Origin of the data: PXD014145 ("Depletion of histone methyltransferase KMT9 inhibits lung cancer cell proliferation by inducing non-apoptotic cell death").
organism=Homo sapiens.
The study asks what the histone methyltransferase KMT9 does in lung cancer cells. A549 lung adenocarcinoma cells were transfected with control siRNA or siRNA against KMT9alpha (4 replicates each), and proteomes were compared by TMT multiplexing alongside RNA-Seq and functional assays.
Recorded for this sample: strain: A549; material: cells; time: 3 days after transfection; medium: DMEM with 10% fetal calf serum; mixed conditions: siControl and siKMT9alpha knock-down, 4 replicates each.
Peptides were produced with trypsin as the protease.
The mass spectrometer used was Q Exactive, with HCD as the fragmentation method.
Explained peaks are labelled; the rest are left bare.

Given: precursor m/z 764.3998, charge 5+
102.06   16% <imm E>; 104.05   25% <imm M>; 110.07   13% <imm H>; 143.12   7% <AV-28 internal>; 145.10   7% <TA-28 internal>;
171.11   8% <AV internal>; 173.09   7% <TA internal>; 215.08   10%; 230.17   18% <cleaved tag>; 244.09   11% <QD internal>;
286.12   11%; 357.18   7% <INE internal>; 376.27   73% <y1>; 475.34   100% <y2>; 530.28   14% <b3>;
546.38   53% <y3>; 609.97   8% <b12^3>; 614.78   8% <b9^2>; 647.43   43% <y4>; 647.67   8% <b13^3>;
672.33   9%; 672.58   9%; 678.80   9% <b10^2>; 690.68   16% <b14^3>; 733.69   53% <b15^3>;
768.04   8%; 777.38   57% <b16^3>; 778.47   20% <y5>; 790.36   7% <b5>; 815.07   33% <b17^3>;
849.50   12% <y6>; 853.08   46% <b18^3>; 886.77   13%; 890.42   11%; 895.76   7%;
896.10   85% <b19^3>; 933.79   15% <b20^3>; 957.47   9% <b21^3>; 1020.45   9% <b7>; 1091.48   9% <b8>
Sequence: (+229.16)-GQDMETEAHQNK(+229.16)LEEMINELAVAMTAVK(+229.16) (very high)
Mods: a TMT 6/10/11-plex tag on the N-terminus, a TMT 6/10/11-plex tag on K12 and a TMT 6/10/11-plex tag on K28; Molecular formula: C154[13C]12H276N39[15N]3O53S3; Calculated mass: 3816.9669 Da; Error: -1.1 ppm; Matched intensity: 91%; Cleavages seen: 22 of 27; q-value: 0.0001; Organism: Homo sapiens; Residues the ladder does not order: G1-D3, M4-E5, T6-E7, N11-K12